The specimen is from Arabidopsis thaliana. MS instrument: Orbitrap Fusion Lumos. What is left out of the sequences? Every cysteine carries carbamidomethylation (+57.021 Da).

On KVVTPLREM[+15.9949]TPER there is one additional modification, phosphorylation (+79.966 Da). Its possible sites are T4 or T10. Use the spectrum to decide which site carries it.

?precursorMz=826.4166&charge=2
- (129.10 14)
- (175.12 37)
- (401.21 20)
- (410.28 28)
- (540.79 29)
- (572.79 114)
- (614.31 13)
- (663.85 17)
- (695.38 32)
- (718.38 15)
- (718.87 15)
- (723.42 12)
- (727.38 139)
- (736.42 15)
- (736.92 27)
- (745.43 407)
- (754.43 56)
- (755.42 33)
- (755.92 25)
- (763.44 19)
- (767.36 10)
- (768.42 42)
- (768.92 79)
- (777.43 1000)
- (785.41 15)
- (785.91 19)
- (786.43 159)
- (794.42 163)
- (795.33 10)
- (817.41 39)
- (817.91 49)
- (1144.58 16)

Result: site T4, KVVT[+79.9663]PLREM[+15.9949]TPER. Fits T4, not T10: y9++ at 572.79 and y9 at 1144.58.

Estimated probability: 0.98
Peak annotations: [(777.43, "precursor-H3PO4++"), (794.42, "precursor-CH4SO++"), (572.79, "y9++"), (817.91, "precursor-NH3++"), (817.41, "precursor-H2O++"), (175.12, "y1"), (540.79, "y9-CH4SO++"), (410.28, "b4-H3PO4"), (401.21, "y3"), (663.85, "y11-H3PO4++"), (1144.58, "y9"), (614.31, "y10-H3PO4++")]